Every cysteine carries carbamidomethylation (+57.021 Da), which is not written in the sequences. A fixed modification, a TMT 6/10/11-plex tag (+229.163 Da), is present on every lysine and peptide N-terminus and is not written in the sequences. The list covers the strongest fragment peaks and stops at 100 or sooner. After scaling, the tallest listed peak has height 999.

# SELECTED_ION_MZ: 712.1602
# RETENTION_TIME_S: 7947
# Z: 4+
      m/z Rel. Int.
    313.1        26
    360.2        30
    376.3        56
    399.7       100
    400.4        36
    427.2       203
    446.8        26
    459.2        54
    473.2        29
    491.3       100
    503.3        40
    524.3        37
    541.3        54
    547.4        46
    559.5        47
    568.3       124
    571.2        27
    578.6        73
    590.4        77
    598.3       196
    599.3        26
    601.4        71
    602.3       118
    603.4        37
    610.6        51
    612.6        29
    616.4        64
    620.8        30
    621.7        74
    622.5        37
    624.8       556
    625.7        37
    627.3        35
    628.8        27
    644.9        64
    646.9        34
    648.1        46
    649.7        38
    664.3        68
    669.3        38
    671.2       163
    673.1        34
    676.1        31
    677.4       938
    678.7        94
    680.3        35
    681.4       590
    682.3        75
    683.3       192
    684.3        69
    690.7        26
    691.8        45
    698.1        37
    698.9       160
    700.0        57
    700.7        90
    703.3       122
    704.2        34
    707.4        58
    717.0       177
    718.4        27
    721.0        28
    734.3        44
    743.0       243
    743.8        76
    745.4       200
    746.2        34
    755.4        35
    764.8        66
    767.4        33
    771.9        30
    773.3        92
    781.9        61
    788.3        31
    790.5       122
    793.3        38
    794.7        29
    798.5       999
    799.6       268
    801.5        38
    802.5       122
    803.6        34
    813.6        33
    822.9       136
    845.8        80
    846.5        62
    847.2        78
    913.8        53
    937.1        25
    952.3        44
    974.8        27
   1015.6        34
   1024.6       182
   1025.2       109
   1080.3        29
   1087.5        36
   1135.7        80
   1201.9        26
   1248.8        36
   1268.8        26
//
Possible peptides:
  VAFTAATEDLLAGNSKPVVTIGGR 99%
Share of listed intensity explained: 43%
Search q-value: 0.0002
From protein: Outer membrane protein (PAPYR_5865, A0ABQ8UGU1)
Location: 11081-11104
Protein's organism: Paratrimastix pyriformis
Measured neutral mass: 2844.612 Da
Stretches of unproven order: V1-A2, T4-A6, T7-D9, P17-V18, T20-R24
Peak labels: y8²⁺ (399.7) | b2 (400.4) | y5 (503.3) | b3 (547.4) | b9²⁺ (568.3) | y6 (602.3) | y6+i (603.4) | b10²⁺ (624.8) | b11²⁺ (681.4) | y7-H2O (683.3) | y7-H2O+i (684.3) | b12²⁺ (717.0) | y13²⁺ (743.0) | b13²⁺ (745.4) | b6 (790.5) | y8 (798.5) | b14²⁺ (802.5) | b15²⁺ (845.8) | b16²⁺ (1024.6) | b9 (1135.7)

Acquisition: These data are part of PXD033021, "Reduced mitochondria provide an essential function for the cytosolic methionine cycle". The specimen is from Paratrimastix pyriformis. Peptides were produced with trypsin as the protease. The instrument was Orbitrap Fusion, and the fragmentation method was CID. Fragment m/z values are accurate only to about 0.5.